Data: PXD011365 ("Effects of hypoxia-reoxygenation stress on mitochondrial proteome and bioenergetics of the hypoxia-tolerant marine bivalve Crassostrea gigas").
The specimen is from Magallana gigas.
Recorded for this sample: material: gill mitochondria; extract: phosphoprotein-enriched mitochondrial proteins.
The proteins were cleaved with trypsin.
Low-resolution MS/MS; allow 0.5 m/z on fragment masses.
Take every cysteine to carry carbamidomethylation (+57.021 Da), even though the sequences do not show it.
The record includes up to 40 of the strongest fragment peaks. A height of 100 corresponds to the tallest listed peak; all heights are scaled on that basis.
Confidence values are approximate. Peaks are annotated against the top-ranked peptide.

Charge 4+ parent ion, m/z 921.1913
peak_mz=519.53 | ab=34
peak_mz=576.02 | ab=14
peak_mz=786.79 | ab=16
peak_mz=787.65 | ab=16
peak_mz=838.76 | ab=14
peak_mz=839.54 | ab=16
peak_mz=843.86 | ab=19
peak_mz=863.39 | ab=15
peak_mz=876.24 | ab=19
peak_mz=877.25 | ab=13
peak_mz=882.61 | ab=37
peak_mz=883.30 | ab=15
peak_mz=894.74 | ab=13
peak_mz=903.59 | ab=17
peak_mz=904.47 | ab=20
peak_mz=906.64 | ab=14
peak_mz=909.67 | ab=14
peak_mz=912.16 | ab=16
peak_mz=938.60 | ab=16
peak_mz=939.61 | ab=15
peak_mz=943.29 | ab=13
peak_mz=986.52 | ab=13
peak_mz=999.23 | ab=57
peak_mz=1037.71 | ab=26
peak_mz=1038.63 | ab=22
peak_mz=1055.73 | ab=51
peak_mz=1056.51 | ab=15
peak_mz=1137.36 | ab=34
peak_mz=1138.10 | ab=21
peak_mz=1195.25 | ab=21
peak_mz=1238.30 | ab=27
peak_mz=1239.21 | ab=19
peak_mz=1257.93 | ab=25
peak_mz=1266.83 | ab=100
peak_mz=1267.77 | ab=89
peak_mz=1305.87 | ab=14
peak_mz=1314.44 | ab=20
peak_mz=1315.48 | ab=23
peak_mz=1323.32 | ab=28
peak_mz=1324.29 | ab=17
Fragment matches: 906.64 (y16^2+); 999.23 (y18^2+ +NA); 1055.73 (y19^2+ +I); 1137.36 (y20^2+ +Y); 1238.30 (y22^2+ +SD); 1266.83 (y23^2+ +G); 1323.32 (y24^2+ +I); 882.61 (y24^3+); 938.60 (b9); 1037.71 (b10 +V); 519.53 (b10^2+); 576.02 (b11^2+ +I); 1038.63 (b10 isotope)
Rank 1: VVLKDGDPNVIGSDYINANFITMDEDSSADPNKK
P(correct): 0.90
Also possible: -
Elemental formula: C158H249N41O58S | Mass error: -4.2 ppm | Explained intensity: 47% | Bonds covered: 8 of 33 | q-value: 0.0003 | Observed mass: 3680.736 Da | Order not shown by the fragments: V1-N9, S13-D14, N17-A18, N19-K34